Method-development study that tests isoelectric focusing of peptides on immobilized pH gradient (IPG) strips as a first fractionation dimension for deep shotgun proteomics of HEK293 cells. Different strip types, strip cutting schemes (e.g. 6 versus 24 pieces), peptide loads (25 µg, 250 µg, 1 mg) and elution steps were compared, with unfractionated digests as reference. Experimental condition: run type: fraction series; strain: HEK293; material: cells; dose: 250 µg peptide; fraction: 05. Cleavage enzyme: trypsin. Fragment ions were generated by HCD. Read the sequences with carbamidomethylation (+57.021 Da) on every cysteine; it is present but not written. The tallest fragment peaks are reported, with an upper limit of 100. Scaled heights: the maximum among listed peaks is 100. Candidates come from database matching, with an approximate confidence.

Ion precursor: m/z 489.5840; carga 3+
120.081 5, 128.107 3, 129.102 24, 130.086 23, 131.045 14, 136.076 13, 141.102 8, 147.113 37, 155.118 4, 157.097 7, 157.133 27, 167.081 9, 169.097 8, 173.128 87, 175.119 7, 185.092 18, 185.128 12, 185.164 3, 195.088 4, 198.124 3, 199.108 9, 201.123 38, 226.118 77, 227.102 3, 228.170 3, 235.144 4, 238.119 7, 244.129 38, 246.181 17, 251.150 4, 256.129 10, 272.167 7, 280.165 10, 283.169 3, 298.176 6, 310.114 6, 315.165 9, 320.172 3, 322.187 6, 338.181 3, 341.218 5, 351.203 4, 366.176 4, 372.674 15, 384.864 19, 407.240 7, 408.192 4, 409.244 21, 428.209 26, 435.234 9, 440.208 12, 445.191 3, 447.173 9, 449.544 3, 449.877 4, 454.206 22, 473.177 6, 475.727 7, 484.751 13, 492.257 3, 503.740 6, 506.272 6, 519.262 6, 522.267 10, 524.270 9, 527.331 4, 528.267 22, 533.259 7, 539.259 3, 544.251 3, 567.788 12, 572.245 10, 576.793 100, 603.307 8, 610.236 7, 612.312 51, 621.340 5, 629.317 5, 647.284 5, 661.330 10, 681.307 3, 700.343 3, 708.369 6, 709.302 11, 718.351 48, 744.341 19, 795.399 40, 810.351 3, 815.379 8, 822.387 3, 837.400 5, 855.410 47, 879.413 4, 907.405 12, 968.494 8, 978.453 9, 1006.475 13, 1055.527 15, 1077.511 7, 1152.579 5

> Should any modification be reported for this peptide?
Yes, record carbamylation on the N-terminus.

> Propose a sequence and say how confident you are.
(+43.01)-SLAPSIHGHDYVK (almost certain)

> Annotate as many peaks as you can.
129.102  y1-18
130.086  y1-17
131.045  b1
136.076  Y immonium
141.102  int. AP-28
147.113  y1
157.097  int. PS-28
157.133  int. LA-28
167.081  int. PS-18
169.097  int. AP
173.128  int. SI-28
185.092  int. PS
185.128  int. LA
195.088  int. HG
201.123  int. SI
226.118  b2-18
228.170  y2-18
238.119  int. APS-18
244.129  b2
246.181  y2
251.150  int. IH
256.129  int. APS
280.165  int. PSI-18
298.176  int. PSI
310.114  int. GHD
315.165  b3
320.172  int. SIH-18
338.181  int. SIH
384.864  y10^3
409.244  y3
428.209  y7^2
435.234  int. PSIH
447.173  int. HGHD
473.177  int. GHDY
484.751  y8^2
492.257  int. PSIHG
519.262  y9-18^2
524.270  y4
528.267  y9^2
567.788  y10-18^2
576.793  y10^2
603.307  y11-18^2
612.312  y11^2
629.317  int. PSIHGH
661.330  y5
700.343  y6-18
718.351  y6
837.400  y7-18
855.410  y7
968.494  y8
1055.527  y9
1152.579  y10